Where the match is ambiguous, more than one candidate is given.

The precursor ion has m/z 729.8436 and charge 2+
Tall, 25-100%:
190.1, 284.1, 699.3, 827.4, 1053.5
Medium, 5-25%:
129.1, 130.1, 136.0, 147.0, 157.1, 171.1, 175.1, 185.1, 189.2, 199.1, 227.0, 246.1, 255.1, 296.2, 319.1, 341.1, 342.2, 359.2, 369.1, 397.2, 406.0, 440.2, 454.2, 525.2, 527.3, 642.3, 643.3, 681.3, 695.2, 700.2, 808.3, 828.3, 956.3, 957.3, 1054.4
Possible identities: {"[+42.0106]-M[+15.9949]ESPEGAGPGEIVK": "secure, 99%"}
Mods: acetylation on the N-terminus and oxidation on M1
Mass error: +1.3 ppm
Bond coverage: 10 of 13
From protein: Dysbindin domain-containing protein 1 (Dbndd1, Q9CZ00)
Position in protein: 1-14
Species: Mus musculus
Stretches of unproven order: G6-A7, P9-E11
Assignments: 190.1 [b1] | 1053.5 [y11] | 827.4 [y9] | 699.3 [y7] | 642.3 [y6] | 129.1 [y1-18] | 319.1 [b2] | 147.0 [y1] | 1054.4 [y11 M+1] | 341.1 [y3-18 or y7-18(2+)] | 700.2 [y7 M+1] | 359.2 [y3] | 828.3 [y9 M+1] | 527.3 [y11(2+) or y5-18] | 956.3 [y10] | 406.0 [b3] | 246.1 [y2] | 681.3 [y7-18] | 957.3 [y10 M+1] | 643.3 [y6 M+1]

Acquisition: The biological material was derived from Mus musculus. Sample conditions: material: spinal cord lysate; extract: SDS-PAGE gel slice, in-gel trypsin digest. Measurements were performed with Orbitrap Fusion Lumos as the instrument. Fragment m/z values are accurate only to about 0.5.